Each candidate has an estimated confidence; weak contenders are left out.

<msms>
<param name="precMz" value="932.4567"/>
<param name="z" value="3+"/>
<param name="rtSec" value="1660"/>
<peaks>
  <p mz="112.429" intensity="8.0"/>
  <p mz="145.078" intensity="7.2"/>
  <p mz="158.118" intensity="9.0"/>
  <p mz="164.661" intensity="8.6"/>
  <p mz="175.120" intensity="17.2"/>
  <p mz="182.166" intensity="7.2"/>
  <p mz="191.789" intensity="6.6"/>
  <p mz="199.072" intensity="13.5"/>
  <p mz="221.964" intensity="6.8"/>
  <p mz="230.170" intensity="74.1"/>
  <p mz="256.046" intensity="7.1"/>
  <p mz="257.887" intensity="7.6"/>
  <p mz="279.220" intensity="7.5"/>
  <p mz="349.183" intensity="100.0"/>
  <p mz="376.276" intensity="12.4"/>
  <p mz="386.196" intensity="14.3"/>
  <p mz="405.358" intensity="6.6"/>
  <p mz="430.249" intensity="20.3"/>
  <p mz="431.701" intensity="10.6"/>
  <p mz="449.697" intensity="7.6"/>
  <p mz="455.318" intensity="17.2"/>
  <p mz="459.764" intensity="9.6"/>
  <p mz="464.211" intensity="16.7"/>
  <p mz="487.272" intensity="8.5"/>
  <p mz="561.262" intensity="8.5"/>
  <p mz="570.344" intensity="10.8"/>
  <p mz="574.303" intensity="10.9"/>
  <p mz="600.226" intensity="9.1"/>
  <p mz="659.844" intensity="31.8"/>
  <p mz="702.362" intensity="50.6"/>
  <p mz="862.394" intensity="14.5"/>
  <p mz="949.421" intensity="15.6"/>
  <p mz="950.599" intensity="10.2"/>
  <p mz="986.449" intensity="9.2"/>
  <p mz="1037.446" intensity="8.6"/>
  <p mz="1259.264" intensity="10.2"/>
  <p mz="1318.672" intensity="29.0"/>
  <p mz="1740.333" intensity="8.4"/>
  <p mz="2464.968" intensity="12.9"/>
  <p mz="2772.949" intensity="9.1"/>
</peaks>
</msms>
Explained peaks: y1+ at 175.120, y3+ at 349.183, y4+ at 464.211, y5+ at 561.262, y6++ at 459.764, y10+ at 1318.672, y10++ at 659.844, b2+ at 430.249, b3+ at 487.272, b4+ at 574.303, b5+ at 702.362, b6+ at 862.394, b7+ at 949.421, int K[TMT6plex]P at 455.318, int DK[TMT6plex]P at 570.344, whole tag at 230.170
Putative peptide: [TMT6plex]-AEGSQC[Carbamidomethyl]SSENVVPSTDK[TMT6plex]PN[Deamidated]SSR
Conf.: 0.99
Elemental formula: C107[13C]8H189N31[15N]2O45S; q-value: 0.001; Species: Mus musculus; Observed mass: 2794.348 Da

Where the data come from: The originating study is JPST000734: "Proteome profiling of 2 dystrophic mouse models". The sample analysed here came from Mus musculus. Recorded for this sample: strain: C57BL/6 background; material: tibialis anterior muscle; health: mixed: healthy and Duchenne muscular dystrophy models; multiplexed genotypes: wild type, mdx, mdx52 (3 mice each); fraction: IEF fraction 24. Proteins were cut into peptides with trypsin. Note that the data were acquired on Q Exactive with HCD fragmentation.